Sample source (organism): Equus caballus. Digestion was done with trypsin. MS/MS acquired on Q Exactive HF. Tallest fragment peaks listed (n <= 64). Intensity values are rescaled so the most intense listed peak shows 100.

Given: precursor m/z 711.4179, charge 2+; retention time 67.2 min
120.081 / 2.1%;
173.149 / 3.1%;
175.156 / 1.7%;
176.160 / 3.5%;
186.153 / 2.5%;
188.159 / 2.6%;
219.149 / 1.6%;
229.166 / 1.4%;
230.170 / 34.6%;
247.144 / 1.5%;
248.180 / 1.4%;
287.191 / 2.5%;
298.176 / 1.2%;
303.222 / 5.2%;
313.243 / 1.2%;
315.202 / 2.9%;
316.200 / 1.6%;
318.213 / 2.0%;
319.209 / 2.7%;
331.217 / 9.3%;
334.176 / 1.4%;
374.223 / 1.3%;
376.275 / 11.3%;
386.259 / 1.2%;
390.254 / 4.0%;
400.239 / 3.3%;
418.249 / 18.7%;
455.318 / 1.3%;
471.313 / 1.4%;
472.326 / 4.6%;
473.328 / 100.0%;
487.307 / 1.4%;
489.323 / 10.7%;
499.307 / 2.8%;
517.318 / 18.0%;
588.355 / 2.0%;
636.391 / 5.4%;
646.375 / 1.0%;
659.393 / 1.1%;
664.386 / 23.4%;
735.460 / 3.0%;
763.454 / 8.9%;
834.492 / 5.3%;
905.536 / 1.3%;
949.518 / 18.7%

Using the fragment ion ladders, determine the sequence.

The precursor at m/z 711.4179 with charge 2+ has a neutral mass of 1420.821 Da.

y fragments, read from the C-terminus, starting with one water and one proton (19.018):
y1 376.275: +357.257 = K(+229.16)
y2 473.328: +97.053 = P
y3 588.355: +115.027 = D
y4 659.393: +71.038 = A
y6 905.536: +246.143 = a gap that may be F + V (this step gives no order)
Last y ion to MH+: 516.29 = a gap that may be M + R, or T + W, after taking off the terminal +229.16 (this step gives no order)

Reading from the N-terminal end, the b series starts at a proton (1.007):
b1 331.217: +330.210 = T with the terminal +229.16
b2 418.249: +87.032 = S
b3 517.318: +99.069 = V
b4 664.386: +147.068 = F
b5 763.454: +99.068 = V
b6 834.492: +71.038 = A
b7 949.518: +115.026 = D
Difference between MH+ less water and the last b ion: 454.30 = a gap that may be K(+229.16) + P (this step gives no order)

The peptide matched here is [TMT6plex]-TSVFVADPK[TMT6plex]; its mass is calculated as 1420.833 Da.

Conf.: secure
Peaks accounted for: 120.081 imm(F), 219.149 internal VF-28, 230.170 tag ion, 247.144 internal VF, 303.222 a1, 331.217 b1, 334.176 internal SVF, 376.275 y1, 390.254 a2, 400.239 b2-18, 418.249 b2, 455.318 y2-18, 473.328 y2, 489.323 a3, 499.307 b3-18, 517.318 b3, 588.355 y3, 636.391 a4, 646.375 b4-18, 659.393 y4, 664.386 b4, 735.460 a5, 763.454 b5, 834.492 b6, 905.536 y6, 949.518 b7